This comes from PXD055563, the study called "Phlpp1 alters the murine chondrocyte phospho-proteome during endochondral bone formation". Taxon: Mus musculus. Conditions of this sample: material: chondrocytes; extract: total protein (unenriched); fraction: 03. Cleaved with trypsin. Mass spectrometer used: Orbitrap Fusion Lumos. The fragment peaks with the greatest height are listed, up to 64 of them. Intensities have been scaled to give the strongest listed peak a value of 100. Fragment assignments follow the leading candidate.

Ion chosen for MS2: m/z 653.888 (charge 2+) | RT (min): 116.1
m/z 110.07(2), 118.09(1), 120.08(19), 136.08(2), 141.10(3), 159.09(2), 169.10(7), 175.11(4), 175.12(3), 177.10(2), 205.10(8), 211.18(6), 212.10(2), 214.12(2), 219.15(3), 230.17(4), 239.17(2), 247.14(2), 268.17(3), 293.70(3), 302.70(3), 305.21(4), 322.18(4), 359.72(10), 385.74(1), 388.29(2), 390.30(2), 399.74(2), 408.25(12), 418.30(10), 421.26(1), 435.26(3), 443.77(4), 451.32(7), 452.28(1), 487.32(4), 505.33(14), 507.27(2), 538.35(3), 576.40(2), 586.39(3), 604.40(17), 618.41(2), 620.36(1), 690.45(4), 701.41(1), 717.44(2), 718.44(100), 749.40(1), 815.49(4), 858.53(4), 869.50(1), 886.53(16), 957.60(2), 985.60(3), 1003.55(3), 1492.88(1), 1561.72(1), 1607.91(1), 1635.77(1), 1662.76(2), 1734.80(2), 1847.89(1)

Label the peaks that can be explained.
118.09 y1; 120.08 imm F; 141.10 int PA-CO; 169.10 int PA; 175.11 y2; 177.10 int FG-CO; 205.10 int FG; 212.10 int NP; 214.12 int VN; 219.15 int VF-CO; 247.14 int VF; 268.17 int PAV; 305.21 whole tag; 322.18 y3; 390.30 a1; 418.30 b1; 487.32 b2-H2O; 505.33 b2; 576.40 a3; 586.39 b3-H2O; 604.40 b3; 690.45 a4; 701.41 b4-NH3; 718.44 b4; 815.49 b5; 858.53 a6; 869.50 b6-NH3; 886.53 b6; 957.60 a7; 985.60 b7

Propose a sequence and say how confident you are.
(+304.21)-LSVNPAVFGV
ID confidence: secure, 99%
Other candidates: none close

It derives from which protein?
von Willebrand factor A domain-containing protein 5A (Vwa5a, Q99KC8), residues 784 to 793.

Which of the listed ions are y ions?
y1, y2 and y3.

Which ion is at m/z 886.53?
The ion b6 accounts for m/z 886.53: the first 6 residues (LSVNPA), charge 1+.